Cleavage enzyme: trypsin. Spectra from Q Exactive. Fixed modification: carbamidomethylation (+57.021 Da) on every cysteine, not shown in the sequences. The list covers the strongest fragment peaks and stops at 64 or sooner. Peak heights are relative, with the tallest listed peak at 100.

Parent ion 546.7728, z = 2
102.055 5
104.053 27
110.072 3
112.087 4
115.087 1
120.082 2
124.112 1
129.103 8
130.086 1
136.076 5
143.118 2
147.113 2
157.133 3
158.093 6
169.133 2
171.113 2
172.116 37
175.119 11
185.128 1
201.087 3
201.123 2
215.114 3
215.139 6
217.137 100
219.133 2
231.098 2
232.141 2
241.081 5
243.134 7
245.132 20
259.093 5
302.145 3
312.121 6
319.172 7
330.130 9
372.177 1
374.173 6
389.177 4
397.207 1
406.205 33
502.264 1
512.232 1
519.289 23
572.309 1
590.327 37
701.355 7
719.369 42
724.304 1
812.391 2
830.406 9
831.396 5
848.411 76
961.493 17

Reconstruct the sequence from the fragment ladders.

Neutral mass 1091.531 Da (precursor m/z 546.7728, 2+).

Stepping through the y ions from the C-terminus, beginning from water plus a proton (19.018):
y1 175.119: +156.101 = R
y2 232.141: +57.022 = G
y3 319.172: +87.031 = S
y4 406.205: +87.033 = S
y5 519.289: +113.084 = L/I
y6 590.327: +71.038 = A
y7 719.369: +129.042 = E
y8 848.411: +129.042 = E
y9 961.493: +113.082 = L/I
Interval from the last y ion to the full peptide (MH+): 131.05 = M

The b ladder begins at 1.007 (a proton) and is read from the N-terminus:
b2 245.132: +244.125 = possibly F + P, or L/I + M
b3 374.173: +129.041 = E

Record: peptide MLEEAISSGR, matched; mass 1091.528 Da, calculated. Caveat: nothing in these steps tells L from I.

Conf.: almost certain
Interpreted peaks: 102.06 immonium E; 104.05 immonium M; 112.09 immonium R-NH3; 157.13 internal AI-CO; 158.09 y1-NH3; 175.12 y1; 185.13 internal AI; 201.09 internal EA; 201.12 internal IS; 215.11 y2-NH3; 215.14 internal LE-CO; 217.14 a2; 231.10 internal EE-CO; 232.14 y2; 241.08 internal EE-H2O; 243.13 internal LE; 245.13 b2; 259.09 internal EE; 302.15 y3-NH3; 312.12 internal EEA-H2O; 319.17 y3; 330.13 internal EEA; 372.18 internal LEE; 374.17 b3; 389.18 y4-NH3; 406.21 y4; 502.26 y5-NH3; 519.29 y5; 572.31 y6-H2O; 590.33 y6; 701.36 y7-H2O; 719.37 y7; 830.41 y8-H2O; 848.41 y8; 961.49 y9